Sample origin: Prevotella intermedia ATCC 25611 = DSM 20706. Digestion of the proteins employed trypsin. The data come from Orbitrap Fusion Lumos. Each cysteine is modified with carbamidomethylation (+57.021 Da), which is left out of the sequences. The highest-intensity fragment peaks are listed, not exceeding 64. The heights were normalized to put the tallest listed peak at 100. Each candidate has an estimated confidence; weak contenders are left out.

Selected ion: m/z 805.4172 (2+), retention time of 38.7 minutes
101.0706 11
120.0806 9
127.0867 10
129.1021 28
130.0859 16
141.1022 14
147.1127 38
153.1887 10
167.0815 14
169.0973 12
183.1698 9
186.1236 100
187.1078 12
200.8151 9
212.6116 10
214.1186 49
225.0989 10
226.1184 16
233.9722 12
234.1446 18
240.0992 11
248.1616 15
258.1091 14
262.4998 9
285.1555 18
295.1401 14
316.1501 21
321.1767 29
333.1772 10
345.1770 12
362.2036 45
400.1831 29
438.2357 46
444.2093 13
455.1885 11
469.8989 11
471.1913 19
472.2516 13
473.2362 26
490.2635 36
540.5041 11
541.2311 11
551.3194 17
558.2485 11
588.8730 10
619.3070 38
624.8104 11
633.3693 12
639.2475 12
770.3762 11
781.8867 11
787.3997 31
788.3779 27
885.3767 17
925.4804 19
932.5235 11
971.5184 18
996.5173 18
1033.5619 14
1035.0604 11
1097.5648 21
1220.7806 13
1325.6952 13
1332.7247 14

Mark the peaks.
147.1127 y1+ +K, 438.2357 y3+ +YQ, 551.3194 y4+ +I, 925.4804 y7+ +NM[+15.9949]I, 996.5173 y8+ +A, 1097.5648 y9+ +T, 214.1186 b2+ +NV, 285.1555 b3+ +A, 400.1831 b4+ +D, 129.1021 y1-H2O+, 130.0859 y1-NH3+, 932.5235 y8-CH4SO+, 1033.5619 y9-CH4SO+, 186.1236 a2+, 101.0706 immonium Q

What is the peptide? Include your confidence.
NVADLTANM[+15.9949]IIYQK (confidence 0.99)

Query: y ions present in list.
y1, y3, y4, y7, y8 and y9.